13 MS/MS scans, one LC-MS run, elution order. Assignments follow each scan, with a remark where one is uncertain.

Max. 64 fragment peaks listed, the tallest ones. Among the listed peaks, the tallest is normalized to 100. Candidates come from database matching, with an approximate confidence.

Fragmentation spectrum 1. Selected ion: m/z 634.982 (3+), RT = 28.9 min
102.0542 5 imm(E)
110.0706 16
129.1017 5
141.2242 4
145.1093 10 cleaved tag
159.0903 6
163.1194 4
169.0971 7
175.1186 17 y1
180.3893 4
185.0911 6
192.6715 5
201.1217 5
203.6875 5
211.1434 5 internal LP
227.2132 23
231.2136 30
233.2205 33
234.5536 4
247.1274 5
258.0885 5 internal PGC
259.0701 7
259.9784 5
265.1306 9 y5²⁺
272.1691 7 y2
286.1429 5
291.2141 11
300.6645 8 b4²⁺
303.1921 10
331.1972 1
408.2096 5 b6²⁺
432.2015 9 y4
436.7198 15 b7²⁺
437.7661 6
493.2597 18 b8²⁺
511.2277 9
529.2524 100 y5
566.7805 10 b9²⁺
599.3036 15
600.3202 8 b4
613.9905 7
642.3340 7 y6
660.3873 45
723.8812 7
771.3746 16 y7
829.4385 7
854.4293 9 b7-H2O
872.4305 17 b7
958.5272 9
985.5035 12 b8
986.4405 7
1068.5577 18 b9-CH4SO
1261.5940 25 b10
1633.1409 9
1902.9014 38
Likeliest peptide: [iTRAQ4plex]-SRPDQSGLM[Oxidation]ELPGCPR
Probability: 99%
Could also be: none

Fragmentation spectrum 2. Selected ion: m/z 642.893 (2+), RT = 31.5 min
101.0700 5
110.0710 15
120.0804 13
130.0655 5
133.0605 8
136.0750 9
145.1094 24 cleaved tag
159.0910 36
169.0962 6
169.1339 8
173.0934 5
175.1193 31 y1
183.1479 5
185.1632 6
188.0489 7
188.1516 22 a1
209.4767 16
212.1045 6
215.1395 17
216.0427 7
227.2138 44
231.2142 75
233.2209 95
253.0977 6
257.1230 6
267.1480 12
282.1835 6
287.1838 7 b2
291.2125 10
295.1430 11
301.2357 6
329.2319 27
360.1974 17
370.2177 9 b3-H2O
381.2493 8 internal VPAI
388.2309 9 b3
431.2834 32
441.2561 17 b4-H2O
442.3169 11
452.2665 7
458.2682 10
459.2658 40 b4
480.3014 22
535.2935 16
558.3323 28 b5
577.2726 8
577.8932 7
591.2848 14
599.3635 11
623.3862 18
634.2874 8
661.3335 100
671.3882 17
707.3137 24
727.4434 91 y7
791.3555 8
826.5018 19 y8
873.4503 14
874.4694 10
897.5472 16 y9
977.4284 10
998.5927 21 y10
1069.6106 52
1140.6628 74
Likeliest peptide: [iTRAQ4plex]-AATAVPAIVTAR
Probability: 60%
Could also be: none

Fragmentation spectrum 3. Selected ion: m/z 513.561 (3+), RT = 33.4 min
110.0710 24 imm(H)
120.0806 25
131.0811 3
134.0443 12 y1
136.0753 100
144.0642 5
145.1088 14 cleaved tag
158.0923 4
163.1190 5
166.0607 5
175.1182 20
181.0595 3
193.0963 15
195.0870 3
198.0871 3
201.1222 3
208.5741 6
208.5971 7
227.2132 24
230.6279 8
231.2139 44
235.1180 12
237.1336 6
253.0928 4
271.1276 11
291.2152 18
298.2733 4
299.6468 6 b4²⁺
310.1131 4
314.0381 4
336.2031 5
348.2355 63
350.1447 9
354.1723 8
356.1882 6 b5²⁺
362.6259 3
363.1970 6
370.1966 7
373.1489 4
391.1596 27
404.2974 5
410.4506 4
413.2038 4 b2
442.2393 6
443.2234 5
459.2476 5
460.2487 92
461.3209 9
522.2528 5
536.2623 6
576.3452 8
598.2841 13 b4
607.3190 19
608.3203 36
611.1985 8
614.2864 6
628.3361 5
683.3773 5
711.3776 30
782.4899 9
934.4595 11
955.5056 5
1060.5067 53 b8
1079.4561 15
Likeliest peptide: [iTRAQ4plex]-MHANLPHDPC[Methylthio]VD
Probability: 40%
Could also be: none

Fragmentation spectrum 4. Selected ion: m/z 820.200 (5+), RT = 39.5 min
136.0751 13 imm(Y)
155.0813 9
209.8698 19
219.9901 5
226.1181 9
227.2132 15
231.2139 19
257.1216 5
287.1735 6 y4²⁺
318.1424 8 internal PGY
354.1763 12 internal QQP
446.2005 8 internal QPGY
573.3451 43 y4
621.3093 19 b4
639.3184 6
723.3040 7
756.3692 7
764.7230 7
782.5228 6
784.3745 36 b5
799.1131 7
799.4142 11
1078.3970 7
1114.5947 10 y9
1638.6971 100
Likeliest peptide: [iTRAQ4plex]-QQGYYPTSPQQ[Deamidated]PGQGQQLGQGQPGYYPTSQQPGQK[iTRAQ4plex] as its M+1 isotope
Probability: 10%
Could also be: [iTRAQ4plex]-QQGYYPTSPQQPGQGQQLGQ[Deamidated]GQPGYYPTSQQPGQK[iTRAQ4plex] as its M+1 isotope (10%); [iTRAQ4plex]-QQGYYPTSPQQPGQ[Deamidated]GQQLGQGQPGYYPTSQQPGQK[iTRAQ4plex] as its M+1 isotope (10%); [iTRAQ4plex]-QQGYYPTSPQQPGQGQQ[Deamidated]LGQGQPGYYPTSQQPGQK[iTRAQ4plex] as its M+1 isotope (10%)

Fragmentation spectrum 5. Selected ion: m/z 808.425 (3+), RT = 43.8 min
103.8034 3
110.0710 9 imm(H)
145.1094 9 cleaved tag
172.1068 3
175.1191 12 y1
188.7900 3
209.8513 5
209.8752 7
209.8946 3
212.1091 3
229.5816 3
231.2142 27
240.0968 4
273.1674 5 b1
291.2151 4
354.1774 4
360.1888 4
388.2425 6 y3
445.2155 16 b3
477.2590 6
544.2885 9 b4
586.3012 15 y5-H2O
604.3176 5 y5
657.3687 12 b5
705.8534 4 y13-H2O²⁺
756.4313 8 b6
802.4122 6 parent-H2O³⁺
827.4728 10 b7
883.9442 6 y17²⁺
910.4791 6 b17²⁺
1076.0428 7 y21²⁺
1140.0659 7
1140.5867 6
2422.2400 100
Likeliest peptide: [iTRAQ4plex]-QGDVIVAPAGSIMHLAN[Deamidated]TDGRR
Probability: 85%
Could also be: none

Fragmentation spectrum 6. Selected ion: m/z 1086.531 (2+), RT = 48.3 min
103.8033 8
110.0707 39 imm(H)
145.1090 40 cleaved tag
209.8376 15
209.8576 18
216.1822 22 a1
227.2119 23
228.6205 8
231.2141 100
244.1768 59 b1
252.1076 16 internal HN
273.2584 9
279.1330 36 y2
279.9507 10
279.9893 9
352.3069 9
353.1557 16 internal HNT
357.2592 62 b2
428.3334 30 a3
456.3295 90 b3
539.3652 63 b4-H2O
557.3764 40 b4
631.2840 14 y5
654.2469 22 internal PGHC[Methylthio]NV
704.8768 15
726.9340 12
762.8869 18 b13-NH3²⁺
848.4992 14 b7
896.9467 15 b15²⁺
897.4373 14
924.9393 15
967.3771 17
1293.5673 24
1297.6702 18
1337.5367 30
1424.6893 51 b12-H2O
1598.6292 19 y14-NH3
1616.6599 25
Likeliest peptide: [iTRAQ4plex]-VLVTPGHC[Methylthio]NVMTVHNTPY
Probability: 90%
Could also be: none

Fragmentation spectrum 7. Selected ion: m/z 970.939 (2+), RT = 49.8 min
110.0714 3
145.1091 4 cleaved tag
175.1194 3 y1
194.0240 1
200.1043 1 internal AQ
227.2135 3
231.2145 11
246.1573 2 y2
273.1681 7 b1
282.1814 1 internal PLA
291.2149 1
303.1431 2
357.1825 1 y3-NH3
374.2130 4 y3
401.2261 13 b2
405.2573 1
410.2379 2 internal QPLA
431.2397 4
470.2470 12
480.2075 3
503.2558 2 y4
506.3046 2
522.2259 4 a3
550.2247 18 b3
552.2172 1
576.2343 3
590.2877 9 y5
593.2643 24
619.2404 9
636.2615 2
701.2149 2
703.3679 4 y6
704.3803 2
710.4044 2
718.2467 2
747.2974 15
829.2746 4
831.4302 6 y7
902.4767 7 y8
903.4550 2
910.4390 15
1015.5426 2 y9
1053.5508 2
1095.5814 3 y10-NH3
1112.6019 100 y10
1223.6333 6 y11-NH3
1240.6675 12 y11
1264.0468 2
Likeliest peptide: [iTRAQ4plex]-QQC[Methylthio]C[Methylthio]QPLAQISEQAR as its M+2 isotope
Probability: 60%
Could also be: [iTRAQ4plex]-QQC[Methylthio]C[Methylthio]Q[Deamidated]PLAQISEQAR as its M+1 isotope (30%)
The 1 Da shift has two readings: isotope or deamidation.

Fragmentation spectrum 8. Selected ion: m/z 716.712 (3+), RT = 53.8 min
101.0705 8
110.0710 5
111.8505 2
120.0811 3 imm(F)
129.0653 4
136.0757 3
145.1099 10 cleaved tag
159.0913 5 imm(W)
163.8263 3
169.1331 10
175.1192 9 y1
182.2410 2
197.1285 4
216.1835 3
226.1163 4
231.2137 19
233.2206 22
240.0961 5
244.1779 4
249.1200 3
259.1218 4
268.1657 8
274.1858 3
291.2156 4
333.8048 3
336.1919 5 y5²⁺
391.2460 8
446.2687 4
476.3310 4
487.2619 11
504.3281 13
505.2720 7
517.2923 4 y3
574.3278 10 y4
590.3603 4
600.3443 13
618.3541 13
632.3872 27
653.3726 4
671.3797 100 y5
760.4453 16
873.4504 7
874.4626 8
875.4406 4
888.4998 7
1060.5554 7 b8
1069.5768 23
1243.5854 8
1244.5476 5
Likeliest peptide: [iTRAQ4plex]-WIPSTPFSSRDGPGWRR as its M+2 isotope
Probability: 15%
Could also be: [iTRAQ4plex]-PHRDVRDSLPDGSHGSK[iTRAQ4plex] (15%)
Different peptides fit this precursor.

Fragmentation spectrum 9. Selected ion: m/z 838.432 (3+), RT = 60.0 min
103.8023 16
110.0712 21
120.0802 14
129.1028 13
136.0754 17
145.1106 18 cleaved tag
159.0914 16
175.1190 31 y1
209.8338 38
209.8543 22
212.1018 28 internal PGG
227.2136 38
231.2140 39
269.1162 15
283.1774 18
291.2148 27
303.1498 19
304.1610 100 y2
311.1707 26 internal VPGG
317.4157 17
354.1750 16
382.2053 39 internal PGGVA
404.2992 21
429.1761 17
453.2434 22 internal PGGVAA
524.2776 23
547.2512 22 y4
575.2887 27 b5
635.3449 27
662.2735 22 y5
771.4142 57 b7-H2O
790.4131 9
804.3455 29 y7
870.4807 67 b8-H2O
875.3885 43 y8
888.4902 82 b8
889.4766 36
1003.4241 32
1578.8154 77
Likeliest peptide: [iTRAQ4plex]-ATGSNLTVPGGVAAAVQAAADQN[Deamidated]ER
Probability: 90%
Could also be: none

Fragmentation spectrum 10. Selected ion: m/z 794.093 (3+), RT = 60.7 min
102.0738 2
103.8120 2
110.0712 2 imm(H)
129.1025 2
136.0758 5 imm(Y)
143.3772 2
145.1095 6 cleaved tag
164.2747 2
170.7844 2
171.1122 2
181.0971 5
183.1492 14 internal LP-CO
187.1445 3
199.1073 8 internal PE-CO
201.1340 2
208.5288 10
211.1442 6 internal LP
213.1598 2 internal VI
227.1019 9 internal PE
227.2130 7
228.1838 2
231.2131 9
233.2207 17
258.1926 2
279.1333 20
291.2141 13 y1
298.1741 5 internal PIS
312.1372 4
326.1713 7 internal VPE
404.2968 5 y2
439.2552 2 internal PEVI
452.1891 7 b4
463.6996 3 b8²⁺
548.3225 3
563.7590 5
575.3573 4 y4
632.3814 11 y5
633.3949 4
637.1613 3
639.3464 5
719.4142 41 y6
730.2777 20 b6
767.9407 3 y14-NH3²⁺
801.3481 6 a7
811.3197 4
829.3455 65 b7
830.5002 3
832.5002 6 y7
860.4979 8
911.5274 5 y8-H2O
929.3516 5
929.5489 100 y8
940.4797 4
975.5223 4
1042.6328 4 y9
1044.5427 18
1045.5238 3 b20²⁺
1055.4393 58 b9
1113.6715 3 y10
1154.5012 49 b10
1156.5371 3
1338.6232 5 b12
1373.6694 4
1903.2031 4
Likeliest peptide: ANHEYDVPEVIALPISGGNLK[iTRAQ4plex]
Probability: 99%
Could also be: none

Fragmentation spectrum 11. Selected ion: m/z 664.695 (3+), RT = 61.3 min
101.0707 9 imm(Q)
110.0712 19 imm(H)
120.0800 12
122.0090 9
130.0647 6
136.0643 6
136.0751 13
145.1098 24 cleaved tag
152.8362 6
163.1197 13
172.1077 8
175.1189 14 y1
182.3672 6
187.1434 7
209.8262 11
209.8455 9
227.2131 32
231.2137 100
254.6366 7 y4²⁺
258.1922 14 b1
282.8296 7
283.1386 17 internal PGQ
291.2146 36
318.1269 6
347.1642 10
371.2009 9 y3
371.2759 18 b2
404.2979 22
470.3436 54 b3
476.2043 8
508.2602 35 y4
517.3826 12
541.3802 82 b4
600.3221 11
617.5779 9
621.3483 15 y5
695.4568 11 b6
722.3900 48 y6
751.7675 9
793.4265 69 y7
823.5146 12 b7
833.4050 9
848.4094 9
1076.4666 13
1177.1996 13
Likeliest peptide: [iTRAQ4plex]-LLVAPGQC[Methylthio]NLATIHN[Ammonia-loss]VR
Probability: 70%
Could also be: none

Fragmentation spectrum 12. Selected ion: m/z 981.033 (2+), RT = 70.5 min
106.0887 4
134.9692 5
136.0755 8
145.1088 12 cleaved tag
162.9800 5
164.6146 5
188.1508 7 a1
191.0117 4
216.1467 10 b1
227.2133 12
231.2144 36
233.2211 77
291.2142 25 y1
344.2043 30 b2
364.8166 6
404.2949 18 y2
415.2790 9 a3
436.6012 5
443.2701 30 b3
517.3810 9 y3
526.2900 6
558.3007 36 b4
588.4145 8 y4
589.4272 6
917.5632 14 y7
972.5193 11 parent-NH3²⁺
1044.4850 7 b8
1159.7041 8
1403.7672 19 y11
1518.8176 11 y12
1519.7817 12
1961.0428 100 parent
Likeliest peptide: [iTRAQ4plex]-AQVN[Deamidated]GWQDLSEALLK[iTRAQ4plex]
Probability: 99%
Could also be: none

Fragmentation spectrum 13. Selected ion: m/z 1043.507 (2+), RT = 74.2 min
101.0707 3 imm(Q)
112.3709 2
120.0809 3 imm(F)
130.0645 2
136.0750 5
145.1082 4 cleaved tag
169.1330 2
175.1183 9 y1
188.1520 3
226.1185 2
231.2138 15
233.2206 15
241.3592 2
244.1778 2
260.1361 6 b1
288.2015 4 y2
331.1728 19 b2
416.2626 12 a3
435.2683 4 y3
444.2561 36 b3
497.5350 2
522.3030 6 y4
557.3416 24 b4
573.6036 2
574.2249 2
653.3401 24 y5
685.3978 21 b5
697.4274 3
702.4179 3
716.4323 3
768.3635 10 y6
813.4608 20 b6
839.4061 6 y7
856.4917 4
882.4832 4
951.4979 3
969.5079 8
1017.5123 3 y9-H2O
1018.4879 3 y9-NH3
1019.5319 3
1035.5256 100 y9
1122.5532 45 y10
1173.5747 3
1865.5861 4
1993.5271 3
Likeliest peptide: [iTRAQ4plex]-DALLQQC[Methylthio]SPVADMSFLR as its M+2 isotope
Probability: 99%
Could also be: none

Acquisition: The study's record names Triticum aestivum and Triticum turgidum subsp. durum. Experimental condition: material: wholemeal flour (grain); extract: total extractable protein (50% 1-propanol, Tris-HCl, DTT), tryptic peptides; itraq mix: control cultivar (114, 116) and ATI-silenced line (115, 117). enzyme=trypsin. Acquired on Q Exactive HF.